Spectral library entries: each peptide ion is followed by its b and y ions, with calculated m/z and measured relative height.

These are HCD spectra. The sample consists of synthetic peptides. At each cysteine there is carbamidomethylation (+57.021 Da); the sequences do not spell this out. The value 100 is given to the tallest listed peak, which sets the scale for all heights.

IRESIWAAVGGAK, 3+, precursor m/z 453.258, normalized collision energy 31
147.113 25 y1
216.134 3 y5 2+
218.150 8 y2
270.192 3 b2
275.171 12 y3
287.171 2 y7 2+
332.193 61 y4
380.211 2 y8 2+
393.219 15 b6 2+
399.235 6 b3
428.737 8 b7 2+
431.261 51 y5
464.256 2 b8 2+
486.267 40 b4
502.298 82 y6
573.336 93 y7
599.351 100 b5
606.330 2 b12 2+
759.415 21 y8
785.430 23 b6
856.468 15 b7
927.505 9 b8

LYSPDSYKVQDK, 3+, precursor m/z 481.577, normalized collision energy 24
147.113 2 y1
262.140 2 y2
277.155 10 b2
364.187 2 b3
434.232 2 y7 2+
489.267 2 y4
491.746 4 y8 2+
540.272 33 y9 2+
583.788 100 y10 2+
617.362 2 y5
665.320 28 y11 2+
780.425 2 y6
867.457 3 y7
982.484 3 y8
1079.537 3 y9

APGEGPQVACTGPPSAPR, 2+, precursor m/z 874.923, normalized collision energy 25
169.097 13 b2
175.119 5 y1
226.119 10 b3
272.172 45 y2
343.209 15 y3
355.161 36 b4
412.183 20 b5
430.241 6 y4
527.294 11 y5
624.346 49 y6
637.294 8 b7
669.335 26 y13 2+
681.368 42 y7
697.846 30 y14 2+
736.362 54 b8
762.367 7 y15 2+
782.416 24 y8
790.878 54 y16 2+
807.400 25 b9
839.404 82 y17 2+
942.446 45 y9
967.430 9 b10
1013.483 100 y10
1068.478 13 b11
1112.552 25 y11
1125.499 18 b12
1319.605 3 b14
1337.663 28 y13
1394.685 25 y14
1406.637 5 b15
1477.674 11 b16
1580.749 13 y16

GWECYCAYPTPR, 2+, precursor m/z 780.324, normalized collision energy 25
175.119 2 y1
244.108 45 b2
272.172 18 y2
373.151 12 b3
373.219 7 y3
470.272 100 y4
533.181 7 b4
594.252 6 y9 2+
633.336 40 y5
658.774 6 y10 2+
696.245 7 b5
704.373 28 y6
751.813 2 y11 2+
856.275 3 b6
864.403 48 y7
927.312 9 b7
1027.467 34 y8
1090.376 14 b8
1187.497 45 y9
1288.476 3 b10
1316.540 27 y10

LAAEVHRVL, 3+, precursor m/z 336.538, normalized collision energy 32
132.102 4 y1
185.128 5 b2
231.170 2 y2
256.166 2 b3
262.669 39 y4 2+
311.171 6 b6 2+
312.203 16 y5 2+
376.724 4 y6 2+
387.271 34 y3
412.243 13 y7 2+
447.761 3 y8 2+
524.330 100 y4
621.336 4 b6
623.399 61 y5
752.441 40 y6
823.478 9 y7

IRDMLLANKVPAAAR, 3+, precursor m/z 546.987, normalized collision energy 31
175.119 4 y1
243.145 13 y5 2+
292.679 1 y6 2+
388.230 3 y4
485.283 100 y5
516.260 1 b4
528.305 2 b9 2+
577.839 31 b10 2+
584.352 15 y6
629.344 8 b5
712.446 2 y7
742.428 12 b6
813.465 12 b7
826.489 2 y8
927.508 10 b8
1055.603 4 b9

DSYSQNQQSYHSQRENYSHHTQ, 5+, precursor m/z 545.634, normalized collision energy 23
147.076 95 y1
203.066 54 b2
248.124 8 y2
366.130 10 b3
453.162 16 b4
562.917 22 y13 3+
586.266 75 y9 2+
591.928 67 y14 3+
634.614 100 y15 3+
677.300 24 y16 3+
715.314 67 y17 3+
758.001 16 y18 3+
762.340 14 y12 2+
787.011 17 y19 3+

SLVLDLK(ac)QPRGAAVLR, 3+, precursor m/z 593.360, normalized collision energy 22
201.123 26 b2
300.192 21 b3
413.276 5 b4
420.264 6 y8 2+
484.293 10 y9 2+
528.303 2 b5
569.346 18 y10 2+
625.888 16 y11 2+
641.387 1 b6
683.402 73 y12 2+
739.944 100 y13 2+
789.478 64 y14 2+

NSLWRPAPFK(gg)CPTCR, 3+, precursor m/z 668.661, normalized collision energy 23
202.082 18 b2
315.166 14 b3
347.144 8 y5 2+
436.197 5 y3
468.213 10 y6 2+
501.246 7 b4
533.250 27 y4
590.273 33 y8 2+
656.352 22 b10 2+
657.347 20 b5
674.318 19 y10 2+
693.281 38 y5
736.367 15 b11 2+
752.369 26 y11 2+
825.437 27 b7
845.409 100 y12 2+
901.951 54 y13 2+
935.419 9 y6
945.467 10 y14 2+
1069.558 9 b9
1082.487 7 y7

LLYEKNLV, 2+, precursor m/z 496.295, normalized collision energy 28
227.175 19 b2
345.213 1 y3
383.211 4 y6 2+
439.753 2 y7 2+
473.308 6 y4
602.351 11 y5
765.414 100 y6
878.498 22 y7

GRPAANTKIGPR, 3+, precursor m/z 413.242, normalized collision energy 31
175.119 10 y1
214.130 8 b2
221.642 2 y4 2+
227.132 2 b5 2+
272.172 6 y2
284.154 2 b6 2+
285.690 5 y5 2+
311.183 1 b3
329.193 52 y3
334.677 2 b7 2+
336.214 4 y6 2+
382.220 8 b4
393.235 2 y7 2+
428.754 1 y8 2+
442.277 100 y4
453.257 18 b5
455.267 8 b9 2+
464.272 2 y9 2+
483.778 1 b10 2+
512.799 8 y10 2+
567.300 30 b6
570.372 17 y5
668.347 16 b7
671.420 5 y6
785.463 1 y7
796.442 4 b8

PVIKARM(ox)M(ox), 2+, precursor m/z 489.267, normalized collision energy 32
166.053 35 y1
197.128 100 b2
310.213 10 b3
391.207 28 y6 2+
440.741 18 y7 2+
540.227 26 y4
668.322 42 y5
781.406 67 y6

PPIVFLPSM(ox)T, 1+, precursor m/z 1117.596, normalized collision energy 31
195.113 4 b2
308.197 12 b3
407.265 25 b4
451.186 6 y4
554.334 100 b5
564.270 39 y5
667.418 8 b6
711.338 5 y6
1020.543 2 y9